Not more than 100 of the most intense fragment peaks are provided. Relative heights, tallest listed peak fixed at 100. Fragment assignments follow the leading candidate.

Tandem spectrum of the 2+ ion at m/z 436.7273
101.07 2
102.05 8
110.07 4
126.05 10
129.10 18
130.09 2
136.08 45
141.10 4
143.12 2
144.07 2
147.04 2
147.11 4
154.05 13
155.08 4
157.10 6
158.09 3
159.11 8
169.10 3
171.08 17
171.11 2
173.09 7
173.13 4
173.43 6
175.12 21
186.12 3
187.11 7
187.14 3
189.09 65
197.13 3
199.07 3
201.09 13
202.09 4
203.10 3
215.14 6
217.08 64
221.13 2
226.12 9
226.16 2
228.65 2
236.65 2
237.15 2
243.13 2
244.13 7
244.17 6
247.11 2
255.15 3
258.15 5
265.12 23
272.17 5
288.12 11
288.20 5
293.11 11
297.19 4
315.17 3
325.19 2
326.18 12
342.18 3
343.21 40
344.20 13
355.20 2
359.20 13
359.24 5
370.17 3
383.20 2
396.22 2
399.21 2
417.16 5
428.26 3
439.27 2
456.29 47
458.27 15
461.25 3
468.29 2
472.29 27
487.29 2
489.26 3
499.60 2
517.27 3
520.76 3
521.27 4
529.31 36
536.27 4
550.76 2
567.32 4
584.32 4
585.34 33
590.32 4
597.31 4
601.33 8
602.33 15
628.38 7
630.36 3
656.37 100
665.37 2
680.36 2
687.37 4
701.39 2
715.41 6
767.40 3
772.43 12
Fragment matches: imm. E at 102.05, internal PA-CO at 141.10, y1-NH3 at 158.09, internal PA at 169.10, internal EA-CO at 173.09, y1 at 175.12, a2 at 189.09, b2-H2O at 199.07, internal EA at 201.09, internal EL-CO at 215.14, b2 at 217.08, y4++ at 228.65, internal EL at 243.13, b3 at 288.12, y3-NH3 at 326.18, y3 at 343.21, b4 at 417.16, y4-NH3 at 439.27, y4 at 456.29, y5-H2O at 567.32, y5 at 585.34, y6 at 656.37, y7-H2O at 767.40
Ranked matches:
* SEAELPAR, 99%
PTMs: none
Formula: C36H61N11O14
Error: +0.1 ppm
Backbone bonds with an ion: 5 of 7
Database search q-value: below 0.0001
Order not shown by the fragments: S1-E2, P6-A7
Likely co-fragmented peptide: VGSVAVSPR, 2+, precursor 436.25. Ions: b2 at 157.10, b3 at 244.13, y2 at 272.17, y3 at 359.20, y4 at 458.27, y5 at 529.31, y6 at 628.38, y7 at 715.41, y8 at 772.43

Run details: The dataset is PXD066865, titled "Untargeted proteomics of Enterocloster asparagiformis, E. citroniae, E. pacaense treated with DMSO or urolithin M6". Sample details: material: cell lysate; treatment: vehicle (DMSO); time: 4 h. Protease: trypsin. Instrument = Orbitrap Fusion.